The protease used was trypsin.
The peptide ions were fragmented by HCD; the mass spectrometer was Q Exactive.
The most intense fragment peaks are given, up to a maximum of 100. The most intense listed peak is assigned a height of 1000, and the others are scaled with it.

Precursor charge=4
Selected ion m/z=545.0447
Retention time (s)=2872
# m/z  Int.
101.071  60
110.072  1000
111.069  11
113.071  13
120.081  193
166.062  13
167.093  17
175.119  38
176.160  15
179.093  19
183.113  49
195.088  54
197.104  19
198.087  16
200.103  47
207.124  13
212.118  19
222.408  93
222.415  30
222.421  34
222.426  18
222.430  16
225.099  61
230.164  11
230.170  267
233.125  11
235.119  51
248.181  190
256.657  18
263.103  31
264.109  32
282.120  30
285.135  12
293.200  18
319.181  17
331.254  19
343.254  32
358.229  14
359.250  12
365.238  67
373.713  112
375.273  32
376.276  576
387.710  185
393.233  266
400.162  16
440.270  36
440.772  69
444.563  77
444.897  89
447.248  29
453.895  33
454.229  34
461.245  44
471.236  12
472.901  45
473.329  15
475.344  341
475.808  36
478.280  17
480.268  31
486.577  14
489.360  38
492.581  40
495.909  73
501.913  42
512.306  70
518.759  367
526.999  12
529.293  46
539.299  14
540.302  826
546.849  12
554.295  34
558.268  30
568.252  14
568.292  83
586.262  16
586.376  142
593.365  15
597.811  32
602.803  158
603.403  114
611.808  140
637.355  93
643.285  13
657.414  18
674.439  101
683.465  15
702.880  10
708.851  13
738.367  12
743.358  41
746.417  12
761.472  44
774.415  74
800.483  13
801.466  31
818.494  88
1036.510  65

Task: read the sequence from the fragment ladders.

With a charge of 4+, the precursor at m/z 545.0447 amounts to 2176.150 Da as a neutral molecule.

Stepping through the y ions from the C-terminus, beginning from water plus a proton (19.018):
y1 376.276: +357.258 = K(+229.16)
y2 475.344: +99.068 = V
y3 603.403: +128.059 = Q
y4 674.439: +71.036 = A
y5 761.472: +87.033 = S
y6 818.494: +57.022 = G
Last y ion to MH+: 1358.66 = a gap (residues unknown)

Reading from the N-terminal end, the b series starts at a proton (1.007):
b1 393.233: +392.226 = Y with the terminal +229.16
b2 540.302: +147.069 = F
b3 637.355: +97.053 = P
b4 774.415: +137.060 = H
b6 1036.510: +262.095 = a gap that may be D + F, or M + M (this step gives no order)

Given the precursor mass, the b ion at 1036.510 and the y ion at 818.494 break bonds that are 323.16 apart: a gap (residues unknown)

These singly charged ions give only part of the sequence: [TMT6plex]-YFPH{262.095}{323.16}GSAQVK[TMT6plex].

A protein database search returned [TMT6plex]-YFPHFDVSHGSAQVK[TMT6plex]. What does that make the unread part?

FD weighs 262.095, for the gap of 262.095.
VSH weighs 323.159, for the gap of 323.16.
Whole peptide: calculated 2176.147 Da, measured 2176.150.

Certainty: 99%
Interpreted peaks: 101.07 = imm Q, 110.07 = imm H, 120.08 = imm F, 167.09 = int HG-CO, 195.09 = int HG, 197.10 = int SH-CO, 200.10 = int AQ, 207.12 = int PH-CO, 225.10 = int SH, 230.17 = intact tag, 235.12 = int PH, 263.10 = int FD, 264.11 = int SHG-H2O, 282.12 = int SHG, 285.14 = int HF, 359.25 = y1-NH3, 365.24 = a1, 376.28 = y1, 387.71 = b4²⁺, 393.23 = b1, 400.16 = int HFD, 453.90 = b9³⁺, 454.23 = b9³⁺+i, 461.25 = b5²⁺, 472.90 = b10³⁺, 475.34 = y2, 478.28 = y7²⁺, 501.91 = b11³⁺, 512.31 = a2, 518.76 = b6²⁺, 540.30 = b2, 568.29 = b7²⁺, 586.38 = y3-NH3, 602.80 = b8-H2O²⁺, 603.40 = y3, 611.81 = b8²⁺, 637.36 = b3, 657.41 = y4-NH3, 674.44 = y4, 708.85 = b10²⁺, 743.36 = b11-H2O²⁺, 746.42 = a4, 761.47 = y5, 774.42 = b4, 800.48 = y6-H2O, 801.47 = y6-NH3, 818.49 = y6, 1036.51 = b6